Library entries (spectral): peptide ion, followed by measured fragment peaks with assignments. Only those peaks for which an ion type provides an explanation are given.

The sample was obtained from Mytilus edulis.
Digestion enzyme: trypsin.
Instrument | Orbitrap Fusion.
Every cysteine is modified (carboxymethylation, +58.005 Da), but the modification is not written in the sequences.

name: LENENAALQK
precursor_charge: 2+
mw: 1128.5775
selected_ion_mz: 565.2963
m_z: [129.103,130.087,147.113,186.088,215.140,216.100,226.083,242.151,243.135,244.094,257.126,257.163,258.147,275.174,357.180,358.137,388.259,459.298,530.336,644.378,725.322,755.412,773.423,870.439,887.467,998.493,999.488,1016.510]
ab: [0.12,0.10,0.16,0.15,1.00,0.05,0.10,0.07,0.41,0.16,0.12,0.10,0.15,0.19,0.06,0.04,0.23,0.23,0.15,0.30,0.06,0.04,0.22,0.16,0.78,0.05,0.11,0.17]
ion: ["y1-H2O+","y1-NH3+","y1+","NA internal","a2+","EN-CO internal","EN-H2O internal","LQ internal","b2+","EN internal","NAA internal","y2-H2O+","y2-NH3+","y2+","b3+","NEN internal","y3+","y4+","y5+","y6+","b7-NH3+","y7-H2O+","y7+","y8-NH3+","y8+","y9-H2O+","y9-NH3+","y9+"]
Est. probability: 99%

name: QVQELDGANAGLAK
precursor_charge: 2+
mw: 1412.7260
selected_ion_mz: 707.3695
m_z: [129.067,129.103,130.087,147.113,200.140,210.125,211.109,218.150,228.135,230.114,240.098,258.109,331.235,338.184,339.168,356.194,357.180,371.194,388.258,459.295,467.227,468.212,485.240,573.338,580.312,581.298,584.805,585.306,644.373,695.340,698.368,701.397,798.410,799.389,816.424,929.508,937.437,1040.540,1058.549,1065.496,1168.599,1169.584,1178.585,1186.608]
ab: [0.04,0.08,0.05,0.11,0.75,0.25,0.16,0.21,0.30,0.05,0.07,0.41,0.05,0.20,0.62,0.11,0.04,0.05,0.23,0.18,0.17,0.44,0.07,0.22,0.05,0.05,0.19,0.20,0.08,0.13,0.59,0.68,0.05,0.07,1.00,0.62,0.07,0.10,0.50,0.11,0.10,0.35,0.06,0.37]
ion: ["GA internal","y1-H2O+","y1-NH3+","y1+","a2+","b2-H2O+","b2-NH3+","y2+","b2+","QE-CO internal","QE-H2O internal","QE internal","y3+","b3-H2O+","b3-NH3+","b3+","VQE internal","QEL internal","y4+","y5+","b4-H2O+","b4-NH3+","b4+","y6+","b5-H2O+","b5-NH3+","y12-H2O++","y12-H2O++ iso1","y7+","b6-H2O+","precursor-H2O++","y8+","y9-H2O+","y9-NH3+","y9+","y10+","b9-H2O+","y11-H2O+","y11+","b11-H2O+","y12-H2O+","y12-NH3+","b12-H2O+","y12+"]
Est. probability: 99%